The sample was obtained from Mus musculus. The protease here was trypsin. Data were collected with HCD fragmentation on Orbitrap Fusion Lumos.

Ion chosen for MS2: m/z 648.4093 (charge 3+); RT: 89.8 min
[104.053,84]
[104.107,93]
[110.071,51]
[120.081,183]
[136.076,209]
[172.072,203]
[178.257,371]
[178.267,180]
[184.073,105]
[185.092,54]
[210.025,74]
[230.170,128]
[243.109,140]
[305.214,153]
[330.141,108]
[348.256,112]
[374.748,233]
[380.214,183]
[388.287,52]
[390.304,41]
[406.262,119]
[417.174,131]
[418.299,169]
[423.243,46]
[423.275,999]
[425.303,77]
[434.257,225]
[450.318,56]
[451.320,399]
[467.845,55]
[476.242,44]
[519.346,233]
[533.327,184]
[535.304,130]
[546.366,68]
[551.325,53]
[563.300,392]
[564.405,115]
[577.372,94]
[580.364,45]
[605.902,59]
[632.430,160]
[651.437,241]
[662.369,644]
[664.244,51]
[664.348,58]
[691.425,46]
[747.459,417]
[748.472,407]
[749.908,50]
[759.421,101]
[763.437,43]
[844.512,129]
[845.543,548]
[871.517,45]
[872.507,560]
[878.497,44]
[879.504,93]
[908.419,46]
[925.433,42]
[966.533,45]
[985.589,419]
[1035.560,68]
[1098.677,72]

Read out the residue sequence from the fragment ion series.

The neutral mass is 1942.206 Da for the 3+ precursor at m/z 648.4093.

y series read C-terminus first; origin at water plus a proton (19.018):
y1 451.320: +432.302 = K(+304.21)
y2 564.405: +113.085 = L/I
y3 651.437: +87.032 = S
y5 845.543: +194.106 = tentatively P + P
What remains between the final y ion and the whole peptide (MH+)? 1097.67 = a gap (residues unknown)

b ladder (N-terminus first), start = proton (1.007):
b1 418.299: +417.292 = L/I with the terminal +304.21
b2 533.327: +115.028 = D
b3 662.369: +129.042 = E
b4 759.421: +97.052 = P
b5 872.507: +113.086 = L/I
b6 985.589: +113.082 = L/I
b7 1098.677: +113.088 = L/I

Reading, N- to C-terminus: [TMTpro]-LDEPLLL{194.106}SLK[TMTpro] (unresolved stretches are given as masses). Each L may be isoleucine.

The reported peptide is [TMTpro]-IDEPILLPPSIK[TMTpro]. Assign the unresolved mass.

Gap 194.106 -> PP (194.106)
Its calculated mass is 1942.200 Da, and the precursor gives 1942.206.

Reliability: confident
Annotated peaks:
mz,ion
185.092,internal-PS
305.214,tag ion
374.748,y4^2
390.304,a1
418.299,b1
423.275,y5^2
451.320,y1
533.327,b2
564.405,y2
651.437,y3
662.369,b3
759.421,b4
844.512,a5
845.543,y5
872.507,b5
985.589,b6
1098.677,b7